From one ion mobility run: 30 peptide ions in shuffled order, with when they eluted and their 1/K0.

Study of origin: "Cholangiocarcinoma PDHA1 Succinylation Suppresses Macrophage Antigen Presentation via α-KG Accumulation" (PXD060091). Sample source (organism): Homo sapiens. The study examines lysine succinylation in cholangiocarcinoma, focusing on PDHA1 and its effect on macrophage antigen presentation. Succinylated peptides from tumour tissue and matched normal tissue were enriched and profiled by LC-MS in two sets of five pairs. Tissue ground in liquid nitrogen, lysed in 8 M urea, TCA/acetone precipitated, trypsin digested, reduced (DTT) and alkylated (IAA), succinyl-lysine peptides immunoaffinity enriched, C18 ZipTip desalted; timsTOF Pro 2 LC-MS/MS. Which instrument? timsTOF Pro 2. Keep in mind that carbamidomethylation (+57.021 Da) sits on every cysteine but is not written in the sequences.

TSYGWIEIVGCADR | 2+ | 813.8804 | 46.8 min | 1.047
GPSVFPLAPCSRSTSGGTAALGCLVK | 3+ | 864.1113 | 50.9 min | 1.075
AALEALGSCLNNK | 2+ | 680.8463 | 28.0 min | 0.970
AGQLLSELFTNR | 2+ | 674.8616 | 47.2 min | 0.968
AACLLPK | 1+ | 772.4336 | 17.0 min | 0.956
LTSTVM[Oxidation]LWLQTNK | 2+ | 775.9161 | 41.4 min | 1.015
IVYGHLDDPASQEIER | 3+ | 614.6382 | 24.5 min | 0.841
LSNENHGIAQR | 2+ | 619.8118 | 5.7 min | 0.917
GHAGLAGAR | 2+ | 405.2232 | 4.5 min | 0.759
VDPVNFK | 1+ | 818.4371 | 17.8 min | 0.927
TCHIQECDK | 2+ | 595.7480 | 4.5 min | 0.861
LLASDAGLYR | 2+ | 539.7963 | 24.7 min | 0.855
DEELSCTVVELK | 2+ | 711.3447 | 32.9 min | 0.987
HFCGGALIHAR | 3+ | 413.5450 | 12.3 min | 0.761
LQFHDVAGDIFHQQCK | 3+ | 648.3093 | 33.3 min | 0.919
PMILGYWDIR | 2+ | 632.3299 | 51.8 min | 0.945
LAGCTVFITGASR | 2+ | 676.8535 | 30.0 min | 0.946
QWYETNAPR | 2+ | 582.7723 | 16.4 min | 0.916
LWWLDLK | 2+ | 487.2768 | 53.9 min | 0.854
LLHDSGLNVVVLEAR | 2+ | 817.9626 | 37.4 min | 1.063
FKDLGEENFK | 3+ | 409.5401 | 17.5 min | 0.761
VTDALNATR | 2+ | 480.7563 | 9.9 min | 0.807
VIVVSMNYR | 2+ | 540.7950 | 28.7 min | 0.874
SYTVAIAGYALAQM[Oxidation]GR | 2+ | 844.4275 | 40.0 min | 1.081
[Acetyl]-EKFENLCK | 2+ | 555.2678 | 19.3 min | 0.845
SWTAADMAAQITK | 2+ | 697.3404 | 37.2 min | 0.968
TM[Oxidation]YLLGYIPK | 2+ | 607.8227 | 41.9 min | 0.916
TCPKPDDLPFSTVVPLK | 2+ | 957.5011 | 43.3 min | 1.148
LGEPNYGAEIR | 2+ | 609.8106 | 20.8 min | 0.887
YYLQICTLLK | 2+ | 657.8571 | 49.4 min | 0.958